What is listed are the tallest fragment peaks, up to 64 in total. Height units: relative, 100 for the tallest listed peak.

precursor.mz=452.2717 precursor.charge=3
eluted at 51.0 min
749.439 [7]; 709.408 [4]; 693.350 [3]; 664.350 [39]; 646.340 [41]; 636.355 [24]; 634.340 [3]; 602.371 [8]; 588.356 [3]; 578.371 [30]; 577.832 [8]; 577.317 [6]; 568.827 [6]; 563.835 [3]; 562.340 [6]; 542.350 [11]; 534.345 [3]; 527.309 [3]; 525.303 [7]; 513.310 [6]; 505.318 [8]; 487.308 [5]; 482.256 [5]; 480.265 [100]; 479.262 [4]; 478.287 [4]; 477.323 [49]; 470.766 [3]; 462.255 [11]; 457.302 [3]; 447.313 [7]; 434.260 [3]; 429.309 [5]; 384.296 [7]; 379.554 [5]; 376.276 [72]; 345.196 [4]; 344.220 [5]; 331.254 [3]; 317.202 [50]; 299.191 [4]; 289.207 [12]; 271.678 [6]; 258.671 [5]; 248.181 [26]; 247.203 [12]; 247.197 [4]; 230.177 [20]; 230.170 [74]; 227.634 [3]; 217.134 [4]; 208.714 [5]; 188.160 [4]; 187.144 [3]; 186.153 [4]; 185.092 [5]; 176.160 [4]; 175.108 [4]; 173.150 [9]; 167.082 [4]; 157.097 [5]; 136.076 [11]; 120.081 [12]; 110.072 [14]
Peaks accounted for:
- y1, 376.276
- y2, 477.323
- y3, 578.371
- b1, 317.202
- b2, 480.265
- b3, 577.317
- b4, 664.350
- b2-H2O, 462.255
- b4-H2O, 646.340
- a1, 289.207
- a4, 636.355
- int. PS-CO, 157.097
- int. PS-H2O, 167.082
- int. PS, 185.092
- immonium Y, 136.076
- cleaved tag, 230.170
Call: (+229.16)-SYPSLTTK(+229.16) - near certain, 99%
Mods: a TMT 6/10/11-plex tag on the N-terminus and a TMT 6/10/11-plex tag on K8
Chemical formula: C56[13C]8H105N11[15N]2O18
Precursor mass error: +1.7 ppm
Bond coverage: 7 of 7
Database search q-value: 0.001
From protein: 116 kDa U5 small nuclear ribonucleoprotein component (EFTUD2, Q15029)
Taxon: Homo sapiens

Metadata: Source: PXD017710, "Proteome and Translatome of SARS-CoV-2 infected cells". The sample was sourced from Homo sapiens. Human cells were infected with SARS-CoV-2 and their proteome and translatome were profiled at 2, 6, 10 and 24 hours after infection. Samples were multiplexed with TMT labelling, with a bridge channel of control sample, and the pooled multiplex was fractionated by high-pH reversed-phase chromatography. Sample conditions: run type: fraction series; material: cells; fraction: 5. Proteins were subjected to digestion with trypsin. Instrument used: Q Exactive HF. Fragmentation used: HCD.